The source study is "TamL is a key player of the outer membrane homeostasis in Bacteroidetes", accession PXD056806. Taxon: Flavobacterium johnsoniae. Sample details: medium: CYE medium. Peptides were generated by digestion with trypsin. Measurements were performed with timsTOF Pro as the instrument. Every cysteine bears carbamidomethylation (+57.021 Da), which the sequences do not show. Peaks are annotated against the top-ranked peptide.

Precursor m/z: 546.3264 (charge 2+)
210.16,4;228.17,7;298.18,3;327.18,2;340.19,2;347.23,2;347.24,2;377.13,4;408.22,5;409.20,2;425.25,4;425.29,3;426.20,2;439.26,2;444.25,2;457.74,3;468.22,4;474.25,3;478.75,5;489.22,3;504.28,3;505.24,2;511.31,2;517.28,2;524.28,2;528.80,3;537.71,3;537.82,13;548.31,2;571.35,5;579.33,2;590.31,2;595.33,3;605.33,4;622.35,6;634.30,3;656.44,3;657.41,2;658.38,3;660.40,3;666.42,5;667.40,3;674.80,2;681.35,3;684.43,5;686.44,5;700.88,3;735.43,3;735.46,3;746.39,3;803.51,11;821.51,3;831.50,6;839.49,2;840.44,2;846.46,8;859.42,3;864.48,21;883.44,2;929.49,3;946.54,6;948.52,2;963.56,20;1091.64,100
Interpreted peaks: 408.22 y3, 622.35 y5, 864.48 y7, 963.56 y8, 228.17 b2, 571.35 b5, 684.43 b6, 831.50 b7, 504.28 y4-NH3, 605.33 y5-NH3, 210.16 b2-H2O, 340.19 b3-NH3, 666.42 b6-H2O, 667.40 b6-NH3, 656.44 a6, 803.51 a7, 537.82 parent-NH3++, 1091.64 parent
Call: KVELTLFNK (99%)
Monoisotopic mass: 1090.6386 Da
Error: -0.4 ppm
Explained intensity: 62%
Cleavages seen: 6 of 8
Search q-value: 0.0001
Observed mass: 1090.638 Da
Order not shown by the fragments: E3-L4, N8-K9